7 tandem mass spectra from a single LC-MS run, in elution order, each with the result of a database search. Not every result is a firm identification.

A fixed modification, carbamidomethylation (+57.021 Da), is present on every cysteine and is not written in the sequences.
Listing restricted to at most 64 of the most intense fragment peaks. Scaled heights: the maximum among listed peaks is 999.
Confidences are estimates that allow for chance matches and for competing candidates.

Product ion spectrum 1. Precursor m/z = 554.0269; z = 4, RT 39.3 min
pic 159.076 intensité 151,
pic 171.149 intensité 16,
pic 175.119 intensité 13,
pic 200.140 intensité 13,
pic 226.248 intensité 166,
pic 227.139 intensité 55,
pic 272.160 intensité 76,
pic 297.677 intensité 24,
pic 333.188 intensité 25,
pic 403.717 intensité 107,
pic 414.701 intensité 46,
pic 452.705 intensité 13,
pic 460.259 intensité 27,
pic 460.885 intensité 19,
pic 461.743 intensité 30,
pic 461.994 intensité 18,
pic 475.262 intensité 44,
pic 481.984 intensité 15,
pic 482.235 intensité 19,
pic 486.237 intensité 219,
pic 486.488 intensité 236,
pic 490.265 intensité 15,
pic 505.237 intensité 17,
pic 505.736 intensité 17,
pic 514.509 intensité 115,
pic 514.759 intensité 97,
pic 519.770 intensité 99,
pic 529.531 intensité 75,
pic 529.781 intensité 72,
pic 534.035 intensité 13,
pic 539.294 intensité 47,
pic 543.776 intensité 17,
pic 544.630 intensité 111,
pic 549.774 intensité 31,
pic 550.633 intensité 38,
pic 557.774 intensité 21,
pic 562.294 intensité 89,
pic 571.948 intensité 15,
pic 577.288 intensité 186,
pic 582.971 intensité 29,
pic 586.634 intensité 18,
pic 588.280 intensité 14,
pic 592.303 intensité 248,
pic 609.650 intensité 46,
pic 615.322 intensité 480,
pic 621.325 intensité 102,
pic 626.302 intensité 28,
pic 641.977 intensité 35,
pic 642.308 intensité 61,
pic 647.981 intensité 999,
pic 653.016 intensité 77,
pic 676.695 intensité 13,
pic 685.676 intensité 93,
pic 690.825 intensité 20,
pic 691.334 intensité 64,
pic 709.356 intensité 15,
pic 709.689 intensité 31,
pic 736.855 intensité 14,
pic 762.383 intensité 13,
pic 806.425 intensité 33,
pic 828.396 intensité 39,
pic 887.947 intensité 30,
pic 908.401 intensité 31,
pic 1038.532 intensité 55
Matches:
#1 SAIPDTRPRT(+79.97)PIHESAATGR, probable
#2 SAIPDT(+79.97)RPRTPIHESAATGR, unlikely
Mods: phosphorylation on T10; Elemental formula: C89H150N31O33P; Calculated monoisotopic mass: 2212.0750 Da
Peak annotations for the leading candidate: 175.12 [y1]; 333.19 [y3]; 475.26 [y5]; 562.29 [y6]; 691.33 [y7]; 828.40 [y8]; 414.70 [y8(2+)]; 1038.53 [y10]; 519.77 [y10(2+)]; 736.86 [y13(2+)]; 577.29 [y15(3+)]; 647.98 [y17(3+)]; 486.24 [y17(4+)]; 685.68 [y18(3+)]; 514.51 [y18(4+)]; 709.36 [y19(3+)]; 159.08 [b2]; 272.16 [b3]; 588.28 [b10(2+)]; 539.29 [b10-98(2+)]; 529.53 [precursor-98(4+)]; 549.77 [precursor-17(4+)]; 486.49 [y17(4+) iso1]; 514.76 [y18(4+) iso1]; 529.78 [precursor-98(4+) iso1]; 709.69 [y19(3+) iso1]

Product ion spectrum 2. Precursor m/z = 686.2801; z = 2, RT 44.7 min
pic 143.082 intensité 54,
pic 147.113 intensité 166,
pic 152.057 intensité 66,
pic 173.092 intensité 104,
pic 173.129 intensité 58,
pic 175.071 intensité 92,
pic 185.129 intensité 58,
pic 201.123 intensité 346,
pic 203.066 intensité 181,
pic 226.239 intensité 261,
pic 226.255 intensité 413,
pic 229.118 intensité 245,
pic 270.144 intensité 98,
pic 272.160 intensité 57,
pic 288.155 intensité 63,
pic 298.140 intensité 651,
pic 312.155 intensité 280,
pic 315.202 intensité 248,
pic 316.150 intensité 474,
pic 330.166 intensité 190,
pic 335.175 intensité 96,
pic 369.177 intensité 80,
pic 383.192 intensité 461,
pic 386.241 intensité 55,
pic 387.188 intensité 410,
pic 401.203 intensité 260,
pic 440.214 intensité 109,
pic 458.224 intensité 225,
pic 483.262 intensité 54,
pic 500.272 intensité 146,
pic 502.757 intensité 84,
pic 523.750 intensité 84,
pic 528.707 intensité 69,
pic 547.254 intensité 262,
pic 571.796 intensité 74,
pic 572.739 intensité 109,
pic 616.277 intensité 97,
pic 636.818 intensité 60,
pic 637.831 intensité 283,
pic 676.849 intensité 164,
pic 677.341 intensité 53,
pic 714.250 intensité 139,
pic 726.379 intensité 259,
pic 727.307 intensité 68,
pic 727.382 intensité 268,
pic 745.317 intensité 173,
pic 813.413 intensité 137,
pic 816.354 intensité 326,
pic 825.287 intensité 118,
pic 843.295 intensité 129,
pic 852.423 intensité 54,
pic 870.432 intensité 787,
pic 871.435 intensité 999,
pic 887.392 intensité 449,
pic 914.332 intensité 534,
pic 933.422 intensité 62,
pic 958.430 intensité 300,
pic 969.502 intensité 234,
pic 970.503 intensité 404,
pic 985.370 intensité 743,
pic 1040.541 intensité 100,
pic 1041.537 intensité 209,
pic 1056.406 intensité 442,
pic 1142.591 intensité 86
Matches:
#1 DSLAAAES(+79.97)PDGMK, confident
Mods: phosphorylation on S8; Elemental formula: C52H87N14O25PS; Calculated monoisotopic mass: 1370.5425 Da
Peak annotations: 147.11 [y1]; 335.18 [y3]; 547.25 [y5]; 714.25 [y6]; 843.30 [y7]; 914.33 [y8]; 985.37 [y9]; 1056.41 [y10]; 528.71 [y10(2+)]; 203.07 [b2]; 316.15 [b3]; 387.19 [b4]; 458.22 [b5]; 616.28 [y6-98]; 745.32 [y7-98]; 816.35 [y8-98]; 887.39 [y9-98]; 958.43 [y10-98]; 298.14 [b3-18]; 369.18 [b4-18]; 440.21 [b5-18]; 175.07 [a2]; 288.16 [a3]; 143.08 [AA internal]; 173.13 [SL-28 internal]; 185.13 [LA internal]; 201.12 [SL internal]; 272.16 [SLA internal]
Another precursor seems to contribute: DLTAVGSPENAPAK (2+, m/z 685.35): 229.12 [b2]; 315.20 [y3]; 330.17 [b3]; 386.24 [y4]; 401.20 [b4]; 500.27 [b5]; 726.38 [y7]; 813.41 [y8]; 870.43 [y9]; 969.50 [y10]; 1040.54 [y11]

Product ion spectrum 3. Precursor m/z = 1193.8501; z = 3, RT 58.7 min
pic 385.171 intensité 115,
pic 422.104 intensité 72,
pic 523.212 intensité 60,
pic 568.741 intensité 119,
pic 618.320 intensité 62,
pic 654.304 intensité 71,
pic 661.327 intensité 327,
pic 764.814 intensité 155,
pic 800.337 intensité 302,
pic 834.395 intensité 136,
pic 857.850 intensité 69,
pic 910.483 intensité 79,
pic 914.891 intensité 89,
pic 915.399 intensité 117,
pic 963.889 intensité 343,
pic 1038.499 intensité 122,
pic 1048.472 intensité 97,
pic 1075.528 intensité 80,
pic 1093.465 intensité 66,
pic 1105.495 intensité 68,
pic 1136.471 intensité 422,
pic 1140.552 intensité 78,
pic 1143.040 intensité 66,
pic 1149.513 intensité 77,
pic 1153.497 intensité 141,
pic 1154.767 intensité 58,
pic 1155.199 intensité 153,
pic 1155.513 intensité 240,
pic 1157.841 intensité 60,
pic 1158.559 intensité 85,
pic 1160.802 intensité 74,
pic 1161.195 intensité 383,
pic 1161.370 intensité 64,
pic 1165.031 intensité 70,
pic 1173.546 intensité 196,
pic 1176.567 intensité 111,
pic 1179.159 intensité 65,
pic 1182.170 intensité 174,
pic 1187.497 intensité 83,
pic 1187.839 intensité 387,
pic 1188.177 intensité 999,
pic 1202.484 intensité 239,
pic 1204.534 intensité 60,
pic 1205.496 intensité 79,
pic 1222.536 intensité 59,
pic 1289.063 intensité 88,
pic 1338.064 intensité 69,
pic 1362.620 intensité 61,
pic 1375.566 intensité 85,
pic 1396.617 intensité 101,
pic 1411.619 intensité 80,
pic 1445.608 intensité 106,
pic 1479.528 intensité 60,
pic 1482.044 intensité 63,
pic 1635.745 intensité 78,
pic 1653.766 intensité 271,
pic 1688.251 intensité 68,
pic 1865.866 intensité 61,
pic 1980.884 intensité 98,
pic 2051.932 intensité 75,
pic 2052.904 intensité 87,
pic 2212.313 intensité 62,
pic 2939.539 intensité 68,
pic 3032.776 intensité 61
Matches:
#1 EATTSSLSQGLTPHQDPDDAPKS(+79.97)PPNS(+79.97)PNSSTR, probable
Mods: phosphorylation on S23 and phosphorylation on S27; Elemental formula: C140H225N43O63P2; Calculated monoisotopic mass: 3578.5200 Da
Peak annotations: 661.33 [y6]; 1136.47 [y10]; 568.74 [y10(2+)]; 764.81 [y13(2+)]; 800.34 [y14(2+)]; 857.85 [y15(2+)]; 963.89 [y17(2+)]; 1202.48 [y21(2+)]; 1338.06 [y24(2+)]; 1445.61 [y26(2+)]; 1075.53 [b11]; 1176.57 [b12]; 1653.77 [b16]; 1865.87 [b18]; 1980.88 [b19]; 2051.93 [b20]; 1222.54 [b23(2+)]; 1038.50 [y10-98]; 1205.50 [y11-98]; 914.89 [y17-98(2+)]; 1153.50 [y21-98(2+)]; 1289.06 [y24-98(2+)]; 1396.62 [y26-98(2+)]; 385.17 [b4-18]; 1158.56 [b12-18]; 1173.55 [b23-98(2+)]; 1161.20 [precursor-98(3+)]; 1187.84 [precursor-18(3+)]; 1188.18 [precursor-17(3+)]; 915.40 [y17-98(2+) iso1]

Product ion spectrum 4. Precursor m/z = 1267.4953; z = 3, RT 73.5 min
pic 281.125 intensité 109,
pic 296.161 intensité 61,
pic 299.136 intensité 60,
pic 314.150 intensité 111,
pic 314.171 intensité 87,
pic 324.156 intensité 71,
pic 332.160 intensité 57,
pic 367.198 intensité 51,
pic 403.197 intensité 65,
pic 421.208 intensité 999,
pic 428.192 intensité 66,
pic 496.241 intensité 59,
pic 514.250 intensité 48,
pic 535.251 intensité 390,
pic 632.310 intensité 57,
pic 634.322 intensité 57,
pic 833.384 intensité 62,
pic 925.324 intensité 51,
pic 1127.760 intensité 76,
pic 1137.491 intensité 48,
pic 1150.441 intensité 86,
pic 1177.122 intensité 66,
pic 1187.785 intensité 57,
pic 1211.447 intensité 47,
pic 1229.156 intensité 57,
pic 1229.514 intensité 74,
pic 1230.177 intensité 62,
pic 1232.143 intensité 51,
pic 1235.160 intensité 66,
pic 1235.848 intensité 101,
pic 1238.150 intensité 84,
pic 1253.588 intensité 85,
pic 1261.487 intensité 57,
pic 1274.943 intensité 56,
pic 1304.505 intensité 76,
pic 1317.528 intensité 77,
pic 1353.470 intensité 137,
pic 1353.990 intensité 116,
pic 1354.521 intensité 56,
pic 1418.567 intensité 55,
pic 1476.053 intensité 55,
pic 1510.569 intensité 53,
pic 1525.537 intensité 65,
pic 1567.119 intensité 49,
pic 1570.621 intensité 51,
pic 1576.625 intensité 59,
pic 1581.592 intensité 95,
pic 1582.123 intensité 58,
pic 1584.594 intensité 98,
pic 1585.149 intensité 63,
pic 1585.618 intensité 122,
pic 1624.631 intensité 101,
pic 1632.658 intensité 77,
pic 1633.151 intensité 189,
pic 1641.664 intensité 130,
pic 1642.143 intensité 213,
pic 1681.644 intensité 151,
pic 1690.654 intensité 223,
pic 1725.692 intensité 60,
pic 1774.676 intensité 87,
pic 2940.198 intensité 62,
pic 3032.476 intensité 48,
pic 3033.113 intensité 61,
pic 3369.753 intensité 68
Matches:
#1 ELAAEES(+79.97)DGSVKEDDDDDEDSSESGKSEMVNPSFA, possible
#2 ELAAEESDGS(+79.97)VKEDDDDDEDSSESGKSEMVNPSFA, unlikely
Peak annotations for the leading candidate: 324.16 [y3]; 421.21 [y4]; 535.25 [y5]; 634.32 [y6]; 1253.59 [y12]; 314.17 [b3]; 514.25 [b5]; 925.32 [b8]; 1690.65 [b31(2+)]; 403.20 [y4-18]; 296.16 [b3-18]; 367.20 [b4-18]; 496.24 [b5-18]; 1150.44 [b11-18]; 1624.63 [b30-18(2+)]; 1641.66 [b31-98(2+)]; 1681.64 [b31-18(2+)]; 1261.49 [precursor-18(3+)]; 281.13 [NPS-18 internal]; 299.14 [NPS internal]; 314.15 [PSF-18 internal]; 332.16 [PSF internal]

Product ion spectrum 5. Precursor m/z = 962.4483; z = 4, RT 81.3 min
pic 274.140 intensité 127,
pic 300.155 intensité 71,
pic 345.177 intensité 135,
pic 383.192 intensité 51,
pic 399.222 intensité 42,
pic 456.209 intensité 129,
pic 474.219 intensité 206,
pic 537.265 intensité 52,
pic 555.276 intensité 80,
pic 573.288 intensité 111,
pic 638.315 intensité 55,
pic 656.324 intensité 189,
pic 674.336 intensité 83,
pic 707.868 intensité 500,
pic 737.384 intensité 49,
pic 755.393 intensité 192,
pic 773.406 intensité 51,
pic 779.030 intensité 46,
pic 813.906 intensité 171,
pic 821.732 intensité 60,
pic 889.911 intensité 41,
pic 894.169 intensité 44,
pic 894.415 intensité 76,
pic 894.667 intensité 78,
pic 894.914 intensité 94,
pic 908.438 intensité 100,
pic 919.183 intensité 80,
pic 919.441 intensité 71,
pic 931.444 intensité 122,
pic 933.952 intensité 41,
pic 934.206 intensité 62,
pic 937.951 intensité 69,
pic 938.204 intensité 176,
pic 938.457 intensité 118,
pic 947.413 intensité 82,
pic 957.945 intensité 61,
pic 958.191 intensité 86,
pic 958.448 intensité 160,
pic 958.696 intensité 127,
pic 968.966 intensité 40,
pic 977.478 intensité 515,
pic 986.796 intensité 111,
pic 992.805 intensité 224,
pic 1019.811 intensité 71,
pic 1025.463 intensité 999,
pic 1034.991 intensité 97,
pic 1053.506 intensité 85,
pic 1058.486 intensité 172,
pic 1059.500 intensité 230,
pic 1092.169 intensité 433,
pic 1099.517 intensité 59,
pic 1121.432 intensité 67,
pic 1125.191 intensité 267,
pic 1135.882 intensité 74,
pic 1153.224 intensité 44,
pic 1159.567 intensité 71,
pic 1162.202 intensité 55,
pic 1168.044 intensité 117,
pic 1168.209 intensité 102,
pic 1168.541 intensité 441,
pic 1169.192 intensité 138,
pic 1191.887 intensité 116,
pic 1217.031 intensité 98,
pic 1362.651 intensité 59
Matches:
#1 SSVAEVTVPSS(+79.97)PYKHEDPTEPDSREEESPALGAIR, likely
#2 SSVAEVTVPSSPY(+79.97)KHEDPTEPDSREEESPALGAIR, unlikely
#3 SSVAEVTVPS(+79.97)SPYKHEDPTEPDSREEESPALGAIR, unlikely
Peak annotations for the leading candidate: 707.87 [y13(2+)]; 813.91 [y15(2+)]; 977.48 [y18(2+)]; 1034.99 [y19(2+)]; 1099.52 [y20(2+)]; 1168.04 [y21(2+)]; 779.03 [y21(3+)]; 821.73 [y22(3+)]; 908.44 [y24(3+)]; 1025.46 [y27(3+)]; 1058.49 [y28(3+)]; 1092.17 [y29(3+)]; 1125.19 [y30(3+)]; 1168.21 [y31(3+)]; 1191.89 [y32(3+)]; 894.17 [y32(4+)]; 274.14 [b3]; 345.18 [b4]; 474.22 [b5]; 573.29 [b6]; 674.34 [b7]; 773.41 [b8]; 889.91 [b16(2+)]; 947.41 [b17(2+)]; 1217.03 [b22(2+)]; 968.97 [y18-17(2+)]; 456.21 [b5-18]; 555.28 [b6-18]; 656.32 [b7-18]; 755.39 [b8-18]; 937.95 [precursor-98(4+)]; 957.95 [precursor-18(4+)]; 958.19 [precursor-17(4+)]; 300.16 [VAE internal]; 399.22 [VAEV internal]; 894.42 [y32(4+) iso1]; 894.67 [y32(4+) iso2]; 894.91 [y32(4+) iso3]; 938.20 [precursor-98(4+) iso1]; 938.46 [precursor-98(4+) iso2]; 958.45 [precursor-17(4+) iso1]; 958.70 [precursor-17(4+) iso2]

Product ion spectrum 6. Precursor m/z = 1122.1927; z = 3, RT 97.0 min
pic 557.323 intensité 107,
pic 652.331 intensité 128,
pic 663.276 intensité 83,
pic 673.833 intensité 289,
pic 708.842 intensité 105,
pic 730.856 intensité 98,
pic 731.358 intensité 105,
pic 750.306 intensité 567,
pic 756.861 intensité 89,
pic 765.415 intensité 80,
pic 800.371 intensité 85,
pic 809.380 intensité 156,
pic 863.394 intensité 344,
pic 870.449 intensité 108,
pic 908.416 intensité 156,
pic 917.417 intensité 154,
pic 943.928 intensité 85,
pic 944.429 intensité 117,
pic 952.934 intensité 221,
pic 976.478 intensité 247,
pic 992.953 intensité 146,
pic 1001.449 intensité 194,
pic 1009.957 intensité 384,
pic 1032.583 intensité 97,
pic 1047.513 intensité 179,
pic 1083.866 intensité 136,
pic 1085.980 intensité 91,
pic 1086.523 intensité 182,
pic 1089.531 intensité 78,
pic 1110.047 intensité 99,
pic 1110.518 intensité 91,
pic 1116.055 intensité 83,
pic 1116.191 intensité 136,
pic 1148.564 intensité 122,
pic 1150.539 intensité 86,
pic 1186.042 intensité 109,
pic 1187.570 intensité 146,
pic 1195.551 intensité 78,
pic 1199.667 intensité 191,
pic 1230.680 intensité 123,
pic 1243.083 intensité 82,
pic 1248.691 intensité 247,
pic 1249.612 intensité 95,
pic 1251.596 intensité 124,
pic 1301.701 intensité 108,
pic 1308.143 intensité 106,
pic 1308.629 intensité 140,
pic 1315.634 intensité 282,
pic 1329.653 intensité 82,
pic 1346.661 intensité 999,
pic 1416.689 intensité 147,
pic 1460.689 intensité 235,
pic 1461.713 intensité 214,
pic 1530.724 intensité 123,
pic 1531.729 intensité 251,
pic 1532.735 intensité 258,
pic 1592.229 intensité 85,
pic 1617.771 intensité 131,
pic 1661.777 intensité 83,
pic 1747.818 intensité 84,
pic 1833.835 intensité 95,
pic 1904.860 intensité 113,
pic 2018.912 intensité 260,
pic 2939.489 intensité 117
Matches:
#1 IWTRPSESETQTNSSEANPTTALLSTS(+79.97)FTK, possible
#2 IWTRPSESETQTNSSEANPTTALLSTSFT(+79.97)K, unlikely
#3 IWTRPSESETQTNSSEANPTTALLST(+79.97)SFTK, unlikely
Peak annotations for the leading candidate: 663.28 [y5]; 750.31 [y6]; 863.39 [y7]; 976.48 [y8]; 1047.51 [y9]; 1148.56 [y10]; 1249.61 [y11]; 1346.66 [y12]; 673.83 [y12(2+)]; 1460.69 [y13]; 730.86 [y13(2+)]; 1531.73 [y14]; 1747.82 [y16]; 557.32 [b4]; 870.45 [b7]; 1086.52 [b9]; 1187.57 [b10]; 1315.63 [b11]; 1416.69 [b12]; 708.84 [b12(2+)]; 1530.72 [b13]; 1617.77 [b14]; 809.38 [b14(2+)]; 1833.84 [b16]; 917.42 [b16(2+)]; 1904.86 [b17]; 952.93 [b17(2+)]; 2018.91 [b18]; 1009.96 [b18(2+)]; 1251.60 [b23(2+)]; 1308.14 [b24(2+)]; 652.33 [y6-98]; 765.42 [y7-98]; 1248.69 [y12-98]; 1195.55 [y22-18(2+)]; 756.86 [b13-18(2+)]; 800.37 [b14-18(2+)]; 908.42 [b16-18(2+)]; 943.93 [b17-18(2+)]; 944.43 [b17-17(2+)]; 1001.45 [b18-17(2+)]; 1150.54 [b21-18(2+)]; 1186.04 [b22-18(2+)]; 1243.08 [b23-17(2+)]; 1089.53 [precursor-98(3+)]; 1116.19 [precursor-18(3+)]; 731.36 [y13(2+) iso1]; 1532.74 [y14 iso1]

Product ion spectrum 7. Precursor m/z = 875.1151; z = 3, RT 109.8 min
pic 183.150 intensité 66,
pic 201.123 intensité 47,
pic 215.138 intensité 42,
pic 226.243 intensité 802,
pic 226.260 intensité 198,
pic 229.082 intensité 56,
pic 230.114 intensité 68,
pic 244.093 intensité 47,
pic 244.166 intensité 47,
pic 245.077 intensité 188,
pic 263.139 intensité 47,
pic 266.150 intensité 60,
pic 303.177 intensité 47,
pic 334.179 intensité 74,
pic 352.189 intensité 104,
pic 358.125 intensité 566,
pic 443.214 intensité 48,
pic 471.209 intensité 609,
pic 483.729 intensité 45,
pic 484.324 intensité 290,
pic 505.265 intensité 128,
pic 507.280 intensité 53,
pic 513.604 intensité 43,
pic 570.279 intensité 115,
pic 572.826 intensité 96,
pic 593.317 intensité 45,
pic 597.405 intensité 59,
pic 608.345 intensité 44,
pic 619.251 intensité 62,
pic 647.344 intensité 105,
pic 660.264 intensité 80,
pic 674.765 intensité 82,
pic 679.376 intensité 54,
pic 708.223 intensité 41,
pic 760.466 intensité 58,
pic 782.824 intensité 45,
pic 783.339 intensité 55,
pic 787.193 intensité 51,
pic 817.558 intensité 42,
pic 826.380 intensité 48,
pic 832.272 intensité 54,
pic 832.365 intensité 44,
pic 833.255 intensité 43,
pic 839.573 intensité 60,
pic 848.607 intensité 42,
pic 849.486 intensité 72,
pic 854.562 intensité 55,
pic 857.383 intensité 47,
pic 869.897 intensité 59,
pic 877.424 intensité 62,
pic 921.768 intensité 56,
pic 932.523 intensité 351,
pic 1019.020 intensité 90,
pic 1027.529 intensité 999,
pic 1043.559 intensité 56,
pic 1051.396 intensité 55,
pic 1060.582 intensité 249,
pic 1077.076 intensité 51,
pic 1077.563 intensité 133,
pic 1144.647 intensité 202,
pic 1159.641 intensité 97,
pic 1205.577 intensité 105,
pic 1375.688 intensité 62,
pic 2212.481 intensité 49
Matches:
#1 (+42.01)-ADEIVPPATQLAAVSLENDGSTVQR, probable
Mods: acetylation on the N-terminus; Elemental formula: C111H183N31O42; Calculated monoisotopic mass: 2622.3137 Da
Peak annotations: 303.18 [y2]; 647.34 [y6]; 1205.58 [y11]; 1375.69 [y13]; 1027.53 [y20(2+)]; 1077.08 [y21(2+)]; 229.08 [b2]; 358.13 [b3]; 471.21 [b4]; 570.28 [b5]; 1019.02 [y20-17(2+)]; 443.21 [a4]; 266.15 [PPA internal]; 608.35 [PPATQL internal]

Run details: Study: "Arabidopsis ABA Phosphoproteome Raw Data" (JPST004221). In terms of species, the sample is from Arabidopsis thaliana. Conditions of this sample: strain: Col-0; genotype: wild type; material: root; treatment: abscisic acid (ABA); dose: 50 µM; time: 0 min; extract: phosphopeptide enrichment (HAMMOC). The protein sample was treated with trypsin for digestion. Instrument and fragmentation method: Q Exactive, HCD.